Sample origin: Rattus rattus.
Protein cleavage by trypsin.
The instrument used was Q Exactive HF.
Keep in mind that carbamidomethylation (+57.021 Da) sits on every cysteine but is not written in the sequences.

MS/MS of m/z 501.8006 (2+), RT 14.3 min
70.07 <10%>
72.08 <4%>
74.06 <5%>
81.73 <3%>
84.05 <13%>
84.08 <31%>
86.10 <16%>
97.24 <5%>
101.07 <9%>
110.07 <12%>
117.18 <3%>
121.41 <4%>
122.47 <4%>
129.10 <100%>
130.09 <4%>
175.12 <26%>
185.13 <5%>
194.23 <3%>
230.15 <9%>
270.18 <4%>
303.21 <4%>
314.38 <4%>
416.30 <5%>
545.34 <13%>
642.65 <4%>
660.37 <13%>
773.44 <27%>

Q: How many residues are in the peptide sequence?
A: Length: 8 residues.

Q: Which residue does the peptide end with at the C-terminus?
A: That is arginine (R).

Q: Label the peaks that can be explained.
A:
mz,ion
74.06,a1+
84.05,imm E-H2O
84.08,imm K-NH3
86.10,imm L/I
175.12,y1+
230.15,b2+
303.21,y2+
416.30,y3+
545.34,y4+
660.37,y5+
773.44,y6+

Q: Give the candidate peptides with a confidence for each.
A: TKLDELKR
Assignment confidence: good, 90%

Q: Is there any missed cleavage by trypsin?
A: 2, after K2 and K7.

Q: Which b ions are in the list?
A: b2.

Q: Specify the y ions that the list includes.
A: y1, y2, y3, y4, y5 and y6.